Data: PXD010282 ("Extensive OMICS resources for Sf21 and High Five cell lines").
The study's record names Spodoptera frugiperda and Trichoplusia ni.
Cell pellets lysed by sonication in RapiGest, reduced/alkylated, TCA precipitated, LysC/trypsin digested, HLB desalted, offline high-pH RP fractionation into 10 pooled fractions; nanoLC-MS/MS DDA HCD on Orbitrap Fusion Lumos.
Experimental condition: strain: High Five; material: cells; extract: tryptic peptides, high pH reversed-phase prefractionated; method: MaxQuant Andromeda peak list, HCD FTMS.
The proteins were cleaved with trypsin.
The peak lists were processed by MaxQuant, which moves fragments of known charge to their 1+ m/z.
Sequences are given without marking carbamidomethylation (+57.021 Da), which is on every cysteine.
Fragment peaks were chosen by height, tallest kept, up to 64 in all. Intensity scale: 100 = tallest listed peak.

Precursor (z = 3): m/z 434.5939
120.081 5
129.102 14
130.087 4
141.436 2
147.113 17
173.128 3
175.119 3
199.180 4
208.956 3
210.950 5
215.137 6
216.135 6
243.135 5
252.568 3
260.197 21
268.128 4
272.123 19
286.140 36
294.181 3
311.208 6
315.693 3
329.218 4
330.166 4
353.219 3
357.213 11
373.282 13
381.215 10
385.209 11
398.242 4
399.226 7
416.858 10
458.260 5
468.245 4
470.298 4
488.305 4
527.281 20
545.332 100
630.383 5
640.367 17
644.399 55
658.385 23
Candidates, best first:
#1 SKLESLVGDLIK (confidence 99%)
Formula: C58H104N14O19
Calculated mass: 1300.7602 Da
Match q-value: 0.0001
Order not fixed by the main ion series: S1-K2, S5-L6
Peak assignments:
120.081 5 ?
129.102 14 y1-H2O
130.087 4 y1-NH3
141.436 2 ?
147.113 17 y1
173.128 3 ?
175.119 3 ?
199.180 4 ?
208.956 3 ?
210.950 5 ?
215.137 6 int. LE-CO
216.135 6 b2
243.135 5 int. LE
252.568 3 ?
260.197 21 y2
268.128 4 ?
272.123 19 int. VGD
286.140 36 int. GDL
294.181 3 ?
311.208 6 b3-H2O
315.693 3 ?
329.218 4 b3
330.166 4 int. LES
353.219 3 ?
357.213 11 int. SLVG
373.282 13 y3
381.215 10 ?
385.209 11 int. LVGD
398.242 4 ?
399.226 7 b8-NH3 2+
416.858 10 ?
458.260 5 b4
468.245 4 ?
470.298 4 y4-H2O
488.305 4 y4
527.281 20 b5-H2O
545.332 100 y5
630.383 5 a6
640.367 17 b6-H2O
644.399 55 y6
658.385 23 b6